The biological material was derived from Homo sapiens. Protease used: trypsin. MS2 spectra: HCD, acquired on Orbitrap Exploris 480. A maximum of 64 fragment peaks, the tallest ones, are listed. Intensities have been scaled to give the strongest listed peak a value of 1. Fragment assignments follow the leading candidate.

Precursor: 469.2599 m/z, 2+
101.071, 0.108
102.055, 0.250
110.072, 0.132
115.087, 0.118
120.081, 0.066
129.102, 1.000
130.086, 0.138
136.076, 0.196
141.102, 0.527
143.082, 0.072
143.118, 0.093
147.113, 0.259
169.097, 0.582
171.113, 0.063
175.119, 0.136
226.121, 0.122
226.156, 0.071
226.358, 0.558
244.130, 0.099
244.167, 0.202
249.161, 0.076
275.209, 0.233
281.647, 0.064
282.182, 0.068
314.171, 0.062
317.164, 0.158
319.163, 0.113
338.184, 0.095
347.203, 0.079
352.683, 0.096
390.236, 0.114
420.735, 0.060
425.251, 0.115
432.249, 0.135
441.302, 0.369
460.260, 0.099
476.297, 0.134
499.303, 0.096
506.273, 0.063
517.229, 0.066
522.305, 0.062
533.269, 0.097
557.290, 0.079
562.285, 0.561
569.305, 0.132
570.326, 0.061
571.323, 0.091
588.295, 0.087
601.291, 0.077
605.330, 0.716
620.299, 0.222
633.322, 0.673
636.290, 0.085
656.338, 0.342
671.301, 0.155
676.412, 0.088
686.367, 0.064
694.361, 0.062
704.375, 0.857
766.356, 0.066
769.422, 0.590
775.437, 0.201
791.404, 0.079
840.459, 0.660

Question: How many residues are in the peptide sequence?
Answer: It has 9 residues.

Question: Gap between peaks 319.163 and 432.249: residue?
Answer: The interval measures 113.086 and matches leucine or isoleucine (L/I), residue mass 113.084.

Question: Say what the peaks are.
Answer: 147.113 y1 | 319.163 y3 | 432.249 y4 | 569.305 y5 | 656.338 y6 | 769.422 y7 | 840.459 y8 | 420.735 y8++ | 169.097 b2 | 282.182 b3 | 506.273 b5 | 791.404 b8 | 129.102 y1-H2O | 130.086 y1-NH3 | 244.130 y2-H2O | 141.102 a2 | 338.184 int LSH | 110.072 immonium H

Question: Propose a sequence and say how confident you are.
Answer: PALSHLGDK, probability 99%

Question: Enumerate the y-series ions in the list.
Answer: y1, y3, y4, y5, y6, y7 and y8.

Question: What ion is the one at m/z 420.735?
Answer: The m/z 420.735 peak is y8++, meaning the last 8 residues (ALSHLGDK), charge 2+.